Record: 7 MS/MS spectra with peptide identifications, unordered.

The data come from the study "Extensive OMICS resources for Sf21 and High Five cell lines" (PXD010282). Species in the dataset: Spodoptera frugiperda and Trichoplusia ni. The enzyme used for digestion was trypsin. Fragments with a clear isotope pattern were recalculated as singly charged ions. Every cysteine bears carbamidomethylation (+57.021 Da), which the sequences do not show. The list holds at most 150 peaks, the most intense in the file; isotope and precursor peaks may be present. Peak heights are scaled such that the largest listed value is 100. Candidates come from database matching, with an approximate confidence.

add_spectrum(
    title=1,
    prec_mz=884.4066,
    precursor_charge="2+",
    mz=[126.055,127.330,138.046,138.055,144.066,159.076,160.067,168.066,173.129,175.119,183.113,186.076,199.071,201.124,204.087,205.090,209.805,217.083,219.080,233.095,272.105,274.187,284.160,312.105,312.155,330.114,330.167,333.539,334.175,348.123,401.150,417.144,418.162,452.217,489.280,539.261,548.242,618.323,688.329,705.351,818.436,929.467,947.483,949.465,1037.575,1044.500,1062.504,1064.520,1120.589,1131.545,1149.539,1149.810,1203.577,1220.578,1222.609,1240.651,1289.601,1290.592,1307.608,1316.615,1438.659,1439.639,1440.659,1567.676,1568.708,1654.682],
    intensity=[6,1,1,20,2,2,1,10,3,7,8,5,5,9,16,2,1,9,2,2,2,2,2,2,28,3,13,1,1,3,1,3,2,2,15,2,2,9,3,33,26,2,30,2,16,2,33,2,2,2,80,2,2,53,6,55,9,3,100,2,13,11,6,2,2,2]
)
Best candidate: LSEMSASDELSESQVR, probability 99%
Theoretical neutral mass: 1766.7993 Da
Explained intensity: 72%
Identified fragments:
159.08,int(SA)
173.13,a2
175.12,y1
183.11,b2-H2O
199.07,int(SE-H2O)
201.12,b2
217.08,int(SE)
219.08,int(MS)
274.19,y2
312.16,b3-H2O
330.11,int(SEM-H2O)
330.17,b3
348.12,int(SEM)
489.28,y4
548.24,b5
618.32,y5
688.33,y6-NH3
705.35,y6
818.44,y7
929.47,y8-H2O
947.48,y8
1044.50,y9-H2O
1062.50,y9
1131.55,y10-H2O
1149.54,y10
1220.58,y11
1289.60,y12-H2O
1307.61,y12
1438.66,y13
1567.68,y14

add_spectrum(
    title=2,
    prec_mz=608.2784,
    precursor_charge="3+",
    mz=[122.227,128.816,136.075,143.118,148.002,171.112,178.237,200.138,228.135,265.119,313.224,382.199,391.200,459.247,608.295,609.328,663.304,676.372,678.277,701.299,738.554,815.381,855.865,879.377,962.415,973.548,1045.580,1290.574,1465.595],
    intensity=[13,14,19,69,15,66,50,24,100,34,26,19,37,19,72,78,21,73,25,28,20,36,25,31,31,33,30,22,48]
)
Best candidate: IGGIQNDVM[+15.9949]SEGM[+15.9949]HFR, probability 90%
Theoretical neutral mass: 1821.8138 Da
Explained intensity: 41%
Identified fragments:
143.12,a2
171.11,b2
200.14,a3
228.14,b3
459.25,y3
663.30,y5
815.38,y7-CH4SO
879.38,y7
962.42,y8-CH4SO
1465.60,y12-NH3

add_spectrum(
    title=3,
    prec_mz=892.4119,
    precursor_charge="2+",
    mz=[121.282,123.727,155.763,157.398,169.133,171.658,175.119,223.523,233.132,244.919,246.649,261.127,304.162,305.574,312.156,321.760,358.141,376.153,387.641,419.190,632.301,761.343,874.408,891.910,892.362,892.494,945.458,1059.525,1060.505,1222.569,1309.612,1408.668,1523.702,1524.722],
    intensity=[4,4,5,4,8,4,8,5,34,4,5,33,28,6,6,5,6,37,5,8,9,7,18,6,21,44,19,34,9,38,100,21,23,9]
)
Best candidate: M[+15.9949]LDVSYNALENVDER, probability 99%
Theoretical neutral mass: 1782.8094 Da
Explained intensity: 65%
Identified fragments:
175.12,y1
233.13,a2
261.13,b2
304.16,y2
312.16,b3-CH4SO
358.14,b3-H2O
376.15,b3
419.19,y3
632.30,y5
761.34,y6
945.46,y8
1222.57,y10
1309.61,y11
1408.67,y12
1523.70,y13

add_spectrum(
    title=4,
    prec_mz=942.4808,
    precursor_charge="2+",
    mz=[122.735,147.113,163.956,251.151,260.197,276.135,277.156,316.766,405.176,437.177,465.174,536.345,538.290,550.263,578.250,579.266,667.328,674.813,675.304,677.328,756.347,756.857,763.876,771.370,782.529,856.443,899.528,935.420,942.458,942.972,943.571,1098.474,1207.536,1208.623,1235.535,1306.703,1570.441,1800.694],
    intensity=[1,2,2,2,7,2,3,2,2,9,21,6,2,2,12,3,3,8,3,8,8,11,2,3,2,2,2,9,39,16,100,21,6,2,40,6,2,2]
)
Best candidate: [-17.0265]-QSEHLVEEYHIYLLK, probability 99%
Theoretical neutral mass: 1882.9465 Da
Explained intensity: 41%
Identified fragments:
147.11,y1
251.15,int(HL)
260.20,y2
277.16,int(IY)
437.18,a4
465.17,b4
536.35,y4
674.81,b11++
677.33,b6
756.35,b12++
935.42,b8
1098.47,b9
1207.54,a10
1235.54,b10
1306.70,y10

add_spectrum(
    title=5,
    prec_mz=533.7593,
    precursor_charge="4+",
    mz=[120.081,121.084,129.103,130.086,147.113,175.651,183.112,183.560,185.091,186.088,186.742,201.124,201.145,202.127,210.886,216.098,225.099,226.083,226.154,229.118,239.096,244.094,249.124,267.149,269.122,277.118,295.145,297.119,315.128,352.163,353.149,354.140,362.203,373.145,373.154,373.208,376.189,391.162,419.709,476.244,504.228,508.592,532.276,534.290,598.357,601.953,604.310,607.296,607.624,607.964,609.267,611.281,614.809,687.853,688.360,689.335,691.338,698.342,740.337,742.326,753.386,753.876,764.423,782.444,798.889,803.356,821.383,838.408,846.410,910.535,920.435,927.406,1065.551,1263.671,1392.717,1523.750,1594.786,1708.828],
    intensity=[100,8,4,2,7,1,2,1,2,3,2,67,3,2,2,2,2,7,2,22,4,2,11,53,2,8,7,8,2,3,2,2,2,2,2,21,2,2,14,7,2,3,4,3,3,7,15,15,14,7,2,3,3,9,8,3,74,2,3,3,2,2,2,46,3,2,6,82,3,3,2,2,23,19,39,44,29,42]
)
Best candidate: FFENAMEESHKPSPKPEK, probability 99%
Theoretical neutral mass: 2131.0044 Da
Explained intensity: 54%
Identified fragments:
120.08,imm(F)
121.08,imm(F) isotope
129.10,y1-H2O
130.09,y1-NH3
147.11,y1
185.09,int(PS)
186.09,int(NA)
216.10,int(EN-CO)
225.10,int(SH)
226.08,int(EN-H2O)
226.15,int(KP)
244.09,int(EN)
249.12,int(FE-CO)
267.15,a2
277.12,int(FE)
295.15,b2
297.12,int(ENA-H2O)
315.13,int(ENA)
354.14,int(ESH)
373.21,y3
391.16,int(FEN)
508.59,y13+++
598.36,y5
609.27,b5
687.85,y12-H2O++
688.36,y12-H2O++ isotope
764.42,y7-H2O
782.44,y7
846.41,y15-NH3++
910.54,y8
1263.67,y11
1392.72,y12
1523.75,y13
1594.79,y14
1708.83,y15

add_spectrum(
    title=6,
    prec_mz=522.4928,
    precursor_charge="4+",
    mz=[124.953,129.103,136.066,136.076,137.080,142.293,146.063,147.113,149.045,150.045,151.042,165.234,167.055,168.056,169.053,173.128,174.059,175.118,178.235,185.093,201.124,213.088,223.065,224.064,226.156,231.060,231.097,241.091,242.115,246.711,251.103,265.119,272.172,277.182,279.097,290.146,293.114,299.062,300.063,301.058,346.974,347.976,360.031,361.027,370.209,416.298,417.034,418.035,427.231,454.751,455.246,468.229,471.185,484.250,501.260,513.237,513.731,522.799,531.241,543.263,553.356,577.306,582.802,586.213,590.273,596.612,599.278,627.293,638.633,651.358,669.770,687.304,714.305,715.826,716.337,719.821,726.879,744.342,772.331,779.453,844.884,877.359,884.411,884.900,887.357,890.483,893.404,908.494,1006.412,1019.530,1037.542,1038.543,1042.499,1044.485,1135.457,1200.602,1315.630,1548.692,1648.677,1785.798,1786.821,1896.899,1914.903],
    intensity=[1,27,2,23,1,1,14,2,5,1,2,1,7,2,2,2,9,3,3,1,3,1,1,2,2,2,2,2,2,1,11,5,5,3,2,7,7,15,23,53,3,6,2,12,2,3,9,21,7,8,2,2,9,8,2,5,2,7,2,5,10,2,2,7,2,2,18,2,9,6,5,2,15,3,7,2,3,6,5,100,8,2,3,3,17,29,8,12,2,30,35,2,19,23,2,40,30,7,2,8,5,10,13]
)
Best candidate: [+42.0106]-MKPSGGGDDYEEPEHLRK, probability 99%
Theoretical neutral mass: 2085.9426 Da
Explained intensity: 56%
Identified fragments:
129.10,y1-H2O
136.08,imm(Y)
137.08,imm(Y) isotope
146.06,a1
147.11,y1
174.06,b1
185.09,int(PS)
226.16,int(KP)
231.06,int(DD)
242.12,int(PSG)
251.10,int(DY-CO)
265.12,int(YE-CO)
277.18,y4++
279.10,int(DY)
293.11,int(YE)
370.21,int(KPSG)
416.30,y3
454.75,y7++
468.23,b4-H2O
471.19,int(PSGGGD)
543.26,b5
553.36,y4
638.63,y17+++
715.83,y11++
744.34,y12++
772.33,b8
779.45,y6
844.88,y15++
884.90,y16-NH3++
887.36,b9
890.48,y7-H2O
893.40,y16++
908.49,y7
1019.53,y8-H2O
1037.54,y8
1038.54,y8 isotope
1200.60,y9
1315.63,y10
1785.80,y16

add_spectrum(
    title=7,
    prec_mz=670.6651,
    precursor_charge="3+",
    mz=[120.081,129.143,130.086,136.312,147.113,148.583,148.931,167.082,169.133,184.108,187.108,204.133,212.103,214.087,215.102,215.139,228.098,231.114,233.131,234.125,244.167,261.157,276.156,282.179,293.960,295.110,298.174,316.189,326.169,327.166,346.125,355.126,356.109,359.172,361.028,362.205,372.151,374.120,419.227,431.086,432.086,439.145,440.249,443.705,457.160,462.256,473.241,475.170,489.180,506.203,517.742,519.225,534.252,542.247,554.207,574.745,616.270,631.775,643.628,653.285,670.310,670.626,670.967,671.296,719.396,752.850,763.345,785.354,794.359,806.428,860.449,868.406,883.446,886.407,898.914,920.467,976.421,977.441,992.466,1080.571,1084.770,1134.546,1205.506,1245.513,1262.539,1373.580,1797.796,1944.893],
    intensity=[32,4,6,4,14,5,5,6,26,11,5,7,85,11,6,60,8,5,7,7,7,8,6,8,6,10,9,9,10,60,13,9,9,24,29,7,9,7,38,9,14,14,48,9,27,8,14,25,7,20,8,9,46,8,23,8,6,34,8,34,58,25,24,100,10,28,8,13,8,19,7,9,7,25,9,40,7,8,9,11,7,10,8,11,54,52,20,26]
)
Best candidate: QDQFPFLDVNSSAVVSEK, probability 90%
Theoretical neutral mass: 2008.9742 Da
Explained intensity: 12%
Identified fragments:
120.08,imm(F)
130.09,y1-NH3
147.11,y1
276.16,y2
355.13,b3-NH3
372.15,b3
462.26,y4
519.23,b4
616.27,b5
719.40,y7
763.35,b6
806.43,y8
920.47,y9
1134.55,y11